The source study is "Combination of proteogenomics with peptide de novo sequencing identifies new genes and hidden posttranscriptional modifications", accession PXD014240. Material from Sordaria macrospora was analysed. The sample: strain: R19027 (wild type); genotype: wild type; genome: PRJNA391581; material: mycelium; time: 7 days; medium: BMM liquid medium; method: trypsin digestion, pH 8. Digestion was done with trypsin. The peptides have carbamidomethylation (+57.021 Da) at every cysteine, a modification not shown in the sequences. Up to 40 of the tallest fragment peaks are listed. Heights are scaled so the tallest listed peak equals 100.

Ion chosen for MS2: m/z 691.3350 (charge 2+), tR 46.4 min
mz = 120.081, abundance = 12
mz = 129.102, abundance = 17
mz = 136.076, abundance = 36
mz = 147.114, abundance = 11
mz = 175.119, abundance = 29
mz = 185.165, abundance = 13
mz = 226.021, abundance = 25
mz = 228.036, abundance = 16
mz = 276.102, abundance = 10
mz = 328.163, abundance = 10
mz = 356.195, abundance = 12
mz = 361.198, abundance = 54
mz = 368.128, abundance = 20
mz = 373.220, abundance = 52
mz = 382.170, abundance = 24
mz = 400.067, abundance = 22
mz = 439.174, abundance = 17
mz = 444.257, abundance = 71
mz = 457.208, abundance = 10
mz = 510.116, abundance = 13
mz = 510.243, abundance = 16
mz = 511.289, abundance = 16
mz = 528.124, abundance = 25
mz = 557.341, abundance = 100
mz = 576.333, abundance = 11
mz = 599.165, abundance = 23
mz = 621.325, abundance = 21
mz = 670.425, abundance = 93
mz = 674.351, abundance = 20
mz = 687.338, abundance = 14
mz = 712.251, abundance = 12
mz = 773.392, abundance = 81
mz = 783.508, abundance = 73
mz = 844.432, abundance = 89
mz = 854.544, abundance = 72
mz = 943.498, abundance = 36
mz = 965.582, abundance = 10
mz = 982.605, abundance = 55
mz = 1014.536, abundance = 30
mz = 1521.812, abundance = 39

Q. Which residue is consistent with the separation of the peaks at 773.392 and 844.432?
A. The step is 71.040; alanine (A) has residue mass 71.037 and matches it.

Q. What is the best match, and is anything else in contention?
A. YGM(ox)AVAPVTDWR
Confidence in the match: 99%
Other contenders: none found

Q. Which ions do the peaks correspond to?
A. 175.119 is y1+; 361.198 is y2+; 773.392 is y6+; 844.432 is y7+; 943.498 is y8+; 1014.536 is y9+; 368.128 is b3+; 276.102 is internal-GM(ox)A; 136.076 is Imm-Y

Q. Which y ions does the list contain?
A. y1, y2, y6, y7, y8 and y9.

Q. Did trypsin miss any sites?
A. Missed sites: 0.

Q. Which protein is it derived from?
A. Probable dipeptidyl-aminopeptidase B (SMACR_05958, A0A8S8ZUQ2), residues 788 to 799.